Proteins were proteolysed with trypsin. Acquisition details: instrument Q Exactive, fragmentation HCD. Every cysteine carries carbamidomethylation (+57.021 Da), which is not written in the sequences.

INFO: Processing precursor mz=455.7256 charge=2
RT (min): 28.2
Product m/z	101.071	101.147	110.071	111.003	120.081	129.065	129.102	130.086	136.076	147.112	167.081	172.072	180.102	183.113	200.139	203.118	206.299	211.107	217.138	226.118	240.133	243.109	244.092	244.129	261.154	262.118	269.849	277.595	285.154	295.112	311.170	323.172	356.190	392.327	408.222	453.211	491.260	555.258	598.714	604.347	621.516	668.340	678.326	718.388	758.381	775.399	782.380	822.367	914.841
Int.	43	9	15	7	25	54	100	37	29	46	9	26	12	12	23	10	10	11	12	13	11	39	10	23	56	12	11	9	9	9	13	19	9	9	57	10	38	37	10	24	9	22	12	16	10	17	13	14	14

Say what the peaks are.
147.112 -> y1 +K, 261.154 -> y2 +N, 408.222 -> y3 +F, 555.258 -> y4 +M[+15.9949], 668.340 -> y5 +L, 782.380 -> y6 +N, 129.065 -> b2 +AG, 243.109 -> b3 +N, 356.190 -> b4 +L, 129.102 -> y1-H2O, 130.086 -> y1-NH3, 244.129 -> y2-NH3, 491.260 -> y4-CH4SO, 604.347 -> y5-CH4SO, 718.388 -> y6-CH4SO, 101.071 -> a2, 172.072 -> int GN, 262.118 -> int FN, 285.154 -> int GNL, 295.112 -> int M[+15.9949]F, 120.081 -> F immonium

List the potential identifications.
AGNLM[+15.9949]FNK (firm, 99%)

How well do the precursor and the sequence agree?
The deviation from the calculated m/z of 455.7262 is -1.3 ppm.

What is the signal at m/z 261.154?
Peak m/z 261.154 -> y2: the last 2 residues (NK), charge 1+.

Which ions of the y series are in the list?
y1, y2, y3, y4, y5 and y6.

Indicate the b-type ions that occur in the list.
b2, b3 and b4.